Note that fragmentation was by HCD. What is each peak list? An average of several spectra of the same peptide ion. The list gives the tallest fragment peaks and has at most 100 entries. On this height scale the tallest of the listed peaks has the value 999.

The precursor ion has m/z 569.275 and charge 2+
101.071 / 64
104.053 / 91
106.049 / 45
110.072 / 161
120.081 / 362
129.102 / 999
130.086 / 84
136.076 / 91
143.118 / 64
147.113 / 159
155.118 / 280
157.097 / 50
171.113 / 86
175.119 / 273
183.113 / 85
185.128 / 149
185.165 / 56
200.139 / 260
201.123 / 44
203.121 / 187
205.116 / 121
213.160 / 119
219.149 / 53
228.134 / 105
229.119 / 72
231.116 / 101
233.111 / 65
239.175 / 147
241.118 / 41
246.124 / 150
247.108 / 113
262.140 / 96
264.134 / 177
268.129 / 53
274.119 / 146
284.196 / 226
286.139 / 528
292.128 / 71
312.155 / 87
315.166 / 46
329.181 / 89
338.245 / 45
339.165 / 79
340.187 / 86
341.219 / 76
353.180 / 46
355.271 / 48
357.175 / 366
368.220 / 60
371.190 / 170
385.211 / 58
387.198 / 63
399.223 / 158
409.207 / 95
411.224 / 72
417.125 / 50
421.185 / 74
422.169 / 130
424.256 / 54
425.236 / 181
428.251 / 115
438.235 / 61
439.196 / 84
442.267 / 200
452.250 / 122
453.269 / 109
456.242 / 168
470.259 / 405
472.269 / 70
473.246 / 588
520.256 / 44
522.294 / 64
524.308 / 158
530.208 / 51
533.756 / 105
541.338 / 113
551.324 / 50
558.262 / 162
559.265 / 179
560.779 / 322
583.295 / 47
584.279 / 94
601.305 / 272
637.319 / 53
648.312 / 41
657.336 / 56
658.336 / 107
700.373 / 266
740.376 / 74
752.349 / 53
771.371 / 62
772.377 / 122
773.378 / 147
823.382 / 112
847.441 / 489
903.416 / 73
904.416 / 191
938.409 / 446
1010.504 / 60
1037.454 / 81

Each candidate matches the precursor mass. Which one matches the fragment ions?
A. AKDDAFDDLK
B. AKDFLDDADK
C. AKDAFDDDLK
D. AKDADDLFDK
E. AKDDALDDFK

D
Tally of matched b and y ions: 8 for A, 7 for B, 8 for C, 11 for D and 8 for E.

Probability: 99%
Identified fragments: 147.113 = y1, 262.140 = y2, 409.207 = y3, 522.294 = y4, 637.319 = y5, 752.349 = y6, 823.382 = y7, 938.409 = y8, 533.756 = y9 2+, 200.139 = b2, 315.166 = b3, 129.102 = y1-H2O, 130.086 = y1-NH3, 183.113 = b2-NH3, 120.081 = immonium F